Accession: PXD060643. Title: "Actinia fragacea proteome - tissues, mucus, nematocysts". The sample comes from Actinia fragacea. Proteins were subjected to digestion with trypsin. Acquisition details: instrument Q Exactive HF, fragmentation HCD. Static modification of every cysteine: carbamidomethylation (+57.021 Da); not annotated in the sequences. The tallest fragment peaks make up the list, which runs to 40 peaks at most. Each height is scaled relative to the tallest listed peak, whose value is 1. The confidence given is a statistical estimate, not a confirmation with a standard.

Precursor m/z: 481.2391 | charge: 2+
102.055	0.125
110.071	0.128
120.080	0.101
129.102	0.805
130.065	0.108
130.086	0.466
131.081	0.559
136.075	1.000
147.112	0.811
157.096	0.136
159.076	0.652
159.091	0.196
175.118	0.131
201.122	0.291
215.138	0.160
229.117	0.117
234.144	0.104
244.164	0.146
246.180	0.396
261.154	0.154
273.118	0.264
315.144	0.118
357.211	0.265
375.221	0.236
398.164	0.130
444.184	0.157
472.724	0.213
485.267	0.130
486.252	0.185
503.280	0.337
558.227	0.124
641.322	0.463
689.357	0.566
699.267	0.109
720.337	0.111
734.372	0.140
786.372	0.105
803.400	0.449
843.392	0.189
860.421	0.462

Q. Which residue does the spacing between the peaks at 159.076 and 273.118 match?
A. The gap is 114.042, which matches asparagine (N), residue mass 114.043.

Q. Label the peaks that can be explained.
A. immonium E 102.055, y1-H2O 129.102, y1-NH3 130.086, a2 131.081, y1 147.112, b2 159.076, immonium W 159.091, internal EV-CO 201.122, internal EV 229.117, y2 246.180, b3 273.118, internal WQ 315.144, y3-H2O 357.211, y3 375.221, internal WQE 444.184, prec-NH3++ 472.724, y4-H2O 485.267, y4-NH3 486.252, y4 503.280, internal NWQE 558.227, y5 689.357, b6-NH3 699.267, y6-NH3 786.372, y6 803.400, y7-NH3 843.392, y7 860.421

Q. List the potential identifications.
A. TGNWQEVK - 0.99

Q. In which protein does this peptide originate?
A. glutamate carboxypeptidase II (LOC116305801, A0A6P8IWW8, Actinia tenebrosa), residues 719 to 726; number of other genes with the same peptide: 1.

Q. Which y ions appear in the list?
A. y1, y2, y3, y4, y5, y6 and y7.